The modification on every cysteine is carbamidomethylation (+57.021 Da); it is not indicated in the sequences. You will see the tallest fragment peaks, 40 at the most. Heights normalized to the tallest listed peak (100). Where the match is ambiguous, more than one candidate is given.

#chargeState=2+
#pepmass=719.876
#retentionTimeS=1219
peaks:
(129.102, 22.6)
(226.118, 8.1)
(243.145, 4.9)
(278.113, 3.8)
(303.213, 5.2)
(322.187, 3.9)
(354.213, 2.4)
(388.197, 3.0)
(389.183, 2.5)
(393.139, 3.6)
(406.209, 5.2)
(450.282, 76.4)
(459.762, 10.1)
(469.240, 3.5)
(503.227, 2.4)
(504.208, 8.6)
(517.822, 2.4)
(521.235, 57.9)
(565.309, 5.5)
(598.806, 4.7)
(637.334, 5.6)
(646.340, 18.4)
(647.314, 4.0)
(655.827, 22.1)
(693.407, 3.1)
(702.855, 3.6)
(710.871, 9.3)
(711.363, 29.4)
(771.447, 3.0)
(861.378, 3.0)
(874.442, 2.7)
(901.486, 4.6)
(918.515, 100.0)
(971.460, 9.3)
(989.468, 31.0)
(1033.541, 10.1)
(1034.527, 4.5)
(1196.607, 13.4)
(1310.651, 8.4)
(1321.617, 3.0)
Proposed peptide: KNYDPQKDKRF - very strong, 99%
Calculated mass: 1437.7365 Da
Matched intensity: 87%
Bond coverage: 9 of 10
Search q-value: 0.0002
From protein: Large ribosomal subunit protein uL1 (RPL10A, P62906)
Taxon: Homo sapiens
Measured neutral mass: 1437.737 Da
Assignments: y2 (322.187), y3 (450.282), y4 (565.309), y5 (693.407), y7 (918.515), y7++ (459.762), y8 (1033.541), y9 (1196.607), y9++ (598.806), y10 (1310.651), y10++ (655.827), b2 (243.145), b3 (406.209), b4 (521.235), b7 (874.442), b8 (989.468), b10++ (637.334), y7-NH3 (901.486), y10-NH3++ (647.314), b2-NH3 (226.118), b3-H2O (388.197), b3-NH3 (389.183), b4-H2O (503.227), b4-NH3 (504.208), b8-H2O (971.460), prec-H2O++ (710.871), prec-NH3++ (711.363), internal NY (278.113), internal PQK (354.213), internal NYD (393.139), internal DPQK (469.240)

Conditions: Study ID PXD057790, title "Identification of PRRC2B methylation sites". In terms of species, the sample is from Homo sapiens. Experimental condition: strain: HEK 293T; extract: chymotrypsin digest. The sample was digested using chymotrypsin. Acquisition details: instrument Q Exactive, fragmentation HCD.